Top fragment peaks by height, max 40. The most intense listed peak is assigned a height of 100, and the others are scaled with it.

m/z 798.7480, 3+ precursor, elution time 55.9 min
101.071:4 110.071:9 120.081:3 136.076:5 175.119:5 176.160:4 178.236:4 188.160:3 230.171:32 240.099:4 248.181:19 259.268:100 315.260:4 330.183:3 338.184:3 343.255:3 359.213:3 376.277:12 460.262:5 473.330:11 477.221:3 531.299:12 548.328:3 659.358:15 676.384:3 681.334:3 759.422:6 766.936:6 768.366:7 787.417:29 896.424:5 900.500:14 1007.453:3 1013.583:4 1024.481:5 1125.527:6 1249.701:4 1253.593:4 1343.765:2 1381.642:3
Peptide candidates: {"(+229.16)-Q(+0.98)TAQQLIQQTQQSSQQYR": "99%"}
Mods: a TMT 6/10/11-plex tag on the N-terminus and deamidation on Q1
Elemental formula: C97[13C]4H165N30[15N]O36
Calculated mass: 2393.2138 Da
Bond coverage: 15 of 17
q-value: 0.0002
Protein's organism: Bacillus subtilis
Neutral mass: 2393.222 Da
Assignments: y1 +R 175.119, y2 +Y 338.184, y5 +SQQ 681.334, y6 +S 768.366, y7 +Q 896.424, y8 +Q 1024.481, y9 +T 1125.527, y10 +Q 1253.593, y11 +Q 1381.642, b1 +(+229.16)-Q(+0.98) 359.213, b2 +T 460.262, b3 +A 531.299, b4 +Q 659.358, b5 +Q 787.417, b6 +L 900.500, b7 +I 1013.583, y8-NH3 1007.453, a5 759.422, imm(Q) 101.071, imm(Y) 136.076, intact tag 230.171

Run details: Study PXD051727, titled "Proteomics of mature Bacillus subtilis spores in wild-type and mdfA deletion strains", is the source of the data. The sample originates from Bacillus subtilis PY79. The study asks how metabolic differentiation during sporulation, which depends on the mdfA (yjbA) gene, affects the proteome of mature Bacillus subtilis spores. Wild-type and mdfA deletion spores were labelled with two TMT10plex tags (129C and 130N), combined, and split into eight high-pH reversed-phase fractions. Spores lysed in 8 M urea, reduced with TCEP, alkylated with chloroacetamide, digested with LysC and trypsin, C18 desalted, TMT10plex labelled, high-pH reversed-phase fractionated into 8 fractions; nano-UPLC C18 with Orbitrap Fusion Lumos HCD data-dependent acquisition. Experimental condition: strain: PY79; material: mature spores; extract: high pH reversed-phase peptide fraction; fraction: 4. Proteins were proteolysed with trypsin.